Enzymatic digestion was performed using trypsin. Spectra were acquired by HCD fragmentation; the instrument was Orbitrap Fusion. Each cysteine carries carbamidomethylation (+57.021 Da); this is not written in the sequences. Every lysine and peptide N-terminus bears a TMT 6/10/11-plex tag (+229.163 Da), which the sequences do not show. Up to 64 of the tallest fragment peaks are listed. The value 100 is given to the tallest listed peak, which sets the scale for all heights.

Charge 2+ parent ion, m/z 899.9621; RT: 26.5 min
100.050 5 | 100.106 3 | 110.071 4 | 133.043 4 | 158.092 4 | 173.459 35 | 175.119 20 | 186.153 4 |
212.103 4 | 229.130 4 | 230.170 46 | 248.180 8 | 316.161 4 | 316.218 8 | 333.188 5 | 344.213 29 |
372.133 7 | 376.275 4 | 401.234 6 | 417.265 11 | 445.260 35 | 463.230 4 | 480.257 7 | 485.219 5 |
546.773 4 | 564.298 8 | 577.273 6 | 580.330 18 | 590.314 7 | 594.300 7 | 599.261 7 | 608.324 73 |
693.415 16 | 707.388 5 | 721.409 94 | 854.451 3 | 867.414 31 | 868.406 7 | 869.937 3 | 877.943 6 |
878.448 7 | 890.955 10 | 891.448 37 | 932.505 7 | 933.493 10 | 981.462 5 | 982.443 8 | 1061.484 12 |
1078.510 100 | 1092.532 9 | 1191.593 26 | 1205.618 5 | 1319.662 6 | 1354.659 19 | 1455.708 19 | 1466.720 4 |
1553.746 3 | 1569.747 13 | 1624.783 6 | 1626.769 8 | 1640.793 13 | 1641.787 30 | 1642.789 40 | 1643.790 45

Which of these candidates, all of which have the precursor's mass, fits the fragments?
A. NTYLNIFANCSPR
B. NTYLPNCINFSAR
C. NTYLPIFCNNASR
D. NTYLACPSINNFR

The answer is NTYLPNCINFSAR, option B.

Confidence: 99%
Annotated peaks: 133.043: imm C(cam), 158.092: y1-NH3, 175.119: y1, 212.103: internal PN, 229.130: y2-NH3, 230.170: cleaved tag, 316.161: y3-NH3, 316.218: a1, 333.188: y3, 344.213: b1, 372.133: internal PNC, 417.265: a2, 445.260: b2, 463.230: y4-NH3, 480.257: y4, 485.219: internal LPNC, 577.273: y5-NH3, 580.330: a3, 590.314: b3-H2O, 594.300: y5, 599.261: internal PNCIN, 608.324: b3, 693.415: a4, 707.388: y6, 721.409: b4, 867.414: y7, 890.955: precursor-H2O++, 891.448: precursor-NH3++, 932.505: b6, 981.462: y8, 1061.484: y9-NH3, 1078.510: y9, 1092.532: b7, 1191.593: y10, 1205.618: b8, 1319.662: b9, 1354.659: y11, 1455.708: y12, 1466.720: b10